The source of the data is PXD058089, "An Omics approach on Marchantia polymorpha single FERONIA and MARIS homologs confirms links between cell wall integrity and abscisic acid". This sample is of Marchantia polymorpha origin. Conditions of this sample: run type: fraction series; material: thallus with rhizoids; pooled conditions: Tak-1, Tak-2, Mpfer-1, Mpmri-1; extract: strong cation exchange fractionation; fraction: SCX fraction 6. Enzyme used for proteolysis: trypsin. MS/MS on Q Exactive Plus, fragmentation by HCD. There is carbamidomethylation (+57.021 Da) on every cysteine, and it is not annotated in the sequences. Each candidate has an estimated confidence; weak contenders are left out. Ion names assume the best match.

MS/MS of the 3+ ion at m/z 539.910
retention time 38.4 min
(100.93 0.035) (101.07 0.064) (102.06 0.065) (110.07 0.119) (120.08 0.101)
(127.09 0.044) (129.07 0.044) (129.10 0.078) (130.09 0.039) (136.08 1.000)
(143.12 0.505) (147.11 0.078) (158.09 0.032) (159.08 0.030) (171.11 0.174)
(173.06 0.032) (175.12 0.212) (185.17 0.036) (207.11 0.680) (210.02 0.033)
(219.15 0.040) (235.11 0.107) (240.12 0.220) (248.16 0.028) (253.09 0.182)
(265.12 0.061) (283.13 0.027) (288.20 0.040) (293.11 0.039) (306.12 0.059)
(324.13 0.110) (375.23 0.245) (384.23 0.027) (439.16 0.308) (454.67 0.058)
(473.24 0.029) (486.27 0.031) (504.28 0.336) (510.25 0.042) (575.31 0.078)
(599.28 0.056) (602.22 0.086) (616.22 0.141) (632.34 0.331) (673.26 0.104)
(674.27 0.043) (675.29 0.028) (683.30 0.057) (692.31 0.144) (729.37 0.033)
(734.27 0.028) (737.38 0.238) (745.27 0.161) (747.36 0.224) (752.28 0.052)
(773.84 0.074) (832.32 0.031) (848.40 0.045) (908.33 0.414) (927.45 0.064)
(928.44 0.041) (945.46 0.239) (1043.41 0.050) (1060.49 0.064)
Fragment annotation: 101.07 (int. GA-CO), 102.06 (imm(E)), 110.07 (imm(H)), 129.07 (int. GA), 136.08 (imm(Y)), 158.09 (y1-NH3), 173.06 (int. DG), 175.12 (y1), 207.11 (a2), 235.11 (b2), 253.09 (int. HD), 288.20 (y2), 306.12 (int. GEH-H2O), 324.13 (int. GEH), 375.23 (y3), 439.16 (int. GEHD), 473.24 (y9^2), 486.27 (y4-H2O), 504.28 (y4), 575.31 (y5), 599.28 (y11^2), 632.34 (y6), 673.26 (b6), 683.30 (y13-H2O^2), 692.31 (y13^2), 747.36 (y7), 773.84 (y14^2), 848.40 (y8), 927.45 (y9-H2O), 928.44 (y9-NH3), 945.46 (y9), 1043.41 (b10), 1060.49 (y10)
Match: AYGEHDPTDGAESIR 0.99
PTMs: none; Theoretical neutral mass: 1616.7067 Da; Matched intensity: 64%; Cleavages seen: 13 of 14; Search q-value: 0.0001; Measured neutral mass: 1616.708 Da; Stretches of unproven order: G3-E4